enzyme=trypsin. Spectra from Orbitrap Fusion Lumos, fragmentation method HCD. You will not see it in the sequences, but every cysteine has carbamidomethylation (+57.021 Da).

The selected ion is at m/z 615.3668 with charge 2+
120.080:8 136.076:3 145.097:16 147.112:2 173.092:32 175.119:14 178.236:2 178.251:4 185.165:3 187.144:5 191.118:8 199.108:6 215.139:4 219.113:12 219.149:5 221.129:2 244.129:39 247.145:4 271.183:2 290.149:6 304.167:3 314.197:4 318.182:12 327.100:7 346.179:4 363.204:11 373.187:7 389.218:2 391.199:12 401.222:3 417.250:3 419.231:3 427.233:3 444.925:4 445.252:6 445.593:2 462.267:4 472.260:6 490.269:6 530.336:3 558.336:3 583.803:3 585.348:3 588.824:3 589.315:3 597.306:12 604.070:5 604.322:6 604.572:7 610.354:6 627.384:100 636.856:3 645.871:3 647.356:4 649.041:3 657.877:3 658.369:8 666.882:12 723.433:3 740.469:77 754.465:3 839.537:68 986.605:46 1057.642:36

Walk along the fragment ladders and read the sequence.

Precursor neutral mass is 1228.719 Da (m/z 615.3668, charge state 2+).

y-ion series, C-terminus onward, starting at 19.018 (water plus a proton):
y1 175.119: +156.101 = R
y2 304.167: +129.048 = E
y3 417.250: +113.083 = L/I
y4 530.336: +113.086 = L/I
y5 627.384: +97.048 = P
y6 740.469: +113.085 = L/I
y7 839.537: +99.068 = V
y8 986.605: +147.068 = F
y9 1057.642: +71.037 = A
Going from the last y ion to the whole peptide (MH+): 172.08 = tentatively A + T, order unknown

The b-ion series, read from the N-terminus, with a start of 1.007 (one proton):
b2 173.092: +172.085 = tentatively A + T, order unknown
b3 244.129: +71.037 = A
b4 391.199: +147.070 = F
b5 490.269: +99.070 = V

That gives <172.085>AFVLPLLER; these steps do not settle the rest. Leu and Ile weigh the same, so both are written L.

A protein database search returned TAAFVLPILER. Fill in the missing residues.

172.085: TA, 172.085 by calculation
Its calculated mass is 1228.718 Da, and the precursor gives 1228.719.

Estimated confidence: 0.99
Fragment ions: 120.080 = imm(F), 145.097 = a2, 173.092 = b2, 175.119 = y1, 191.118 = int AF-CO, 219.113 = int AF, 219.149 = int FV-CO, 244.129 = b3, 247.145 = int FV, 290.149 = int AAF, 304.167 = y2, 314.197 = y5 2+, 318.182 = int AFV, 363.204 = a4, 373.187 = b4-H2O, 389.218 = int AAFV, 391.199 = b4, 417.250 = y3, 472.260 = b5-H2O, 490.269 = b5, 530.336 = y4, 585.348 = b6-H2O, 610.354 = y5-NH3, 627.384 = y5, 723.433 = y6-NH3, 740.469 = y6, 839.537 = y7, 986.605 = y8, 1057.642 = y9